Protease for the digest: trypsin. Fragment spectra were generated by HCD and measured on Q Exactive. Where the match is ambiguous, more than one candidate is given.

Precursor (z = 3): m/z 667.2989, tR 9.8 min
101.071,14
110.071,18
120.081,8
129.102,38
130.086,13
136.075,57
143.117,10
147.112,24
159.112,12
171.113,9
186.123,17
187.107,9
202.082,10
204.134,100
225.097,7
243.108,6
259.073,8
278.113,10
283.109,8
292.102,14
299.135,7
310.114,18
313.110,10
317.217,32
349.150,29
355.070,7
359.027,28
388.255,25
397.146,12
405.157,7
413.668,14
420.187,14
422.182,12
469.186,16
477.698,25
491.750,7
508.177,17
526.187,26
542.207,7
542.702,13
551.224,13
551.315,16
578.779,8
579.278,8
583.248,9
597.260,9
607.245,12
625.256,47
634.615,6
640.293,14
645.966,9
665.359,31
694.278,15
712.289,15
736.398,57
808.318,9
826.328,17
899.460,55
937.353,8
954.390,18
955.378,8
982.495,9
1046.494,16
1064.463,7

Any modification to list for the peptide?
The answer is yes: oxidation on M10.

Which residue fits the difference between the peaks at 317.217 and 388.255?
The match is alanine (A): gap 71.038, residue mass 71.037.

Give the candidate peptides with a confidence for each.
1) GDHSEVSNQM(+15.99)YANYAIGK, 0.99

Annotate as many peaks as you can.
* 204.134 = y2
* 136.075 = imm(Y)
* 736.398 = y7
* 899.460 = y8
* 625.256 = b6
* 129.102 = y1-H2O
* 317.217 = y3
* 665.359 = y6
* 349.150 = internal YAN
* 526.187 = b5
* 388.255 = y4
* 477.698 = b9^2+
* 147.112 = y1
* 310.114 = b3
* 110.071 = imm(H)
* 954.390 = b9
* 508.177 = b5-H2O
* 826.328 = b8
* 186.123 = y2-H2O
* 551.315 = y5
* 469.186 = b9-NH3^2+
* 1046.494 = y9
* 694.278 = b7-H2O
* 712.289 = b7
* 413.668 = b8^2+
* 101.071 = imm(Q)
* 292.102 = b3-H2O
* 420.187 = internal ANYA
* 130.086 = y1-NH3
* 542.702 = b10-NH3^2+
* 159.112 = y3^2+
* 607.245 = b6-H2O
* 397.146 = b4
* 278.113 = internal NY
* 143.117 = internal IG-CO
* 202.082 = internal SN
* 187.107 = y2-NH3
* 171.113 = internal IG
* 808.318 = b8-H2O
* 982.495 = y9-CH4SO
* 645.966 = parent-CH4SO^3+
* 597.260 = a6
* 405.157 = b8-NH3^2+
* 542.207 = b10-H2O^2+
* 225.097 = internal HS
* 243.108 = internal NQ

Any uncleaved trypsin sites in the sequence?
None.

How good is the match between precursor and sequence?
We calculate m/z 667.2987, so the error is +0.4 ppm.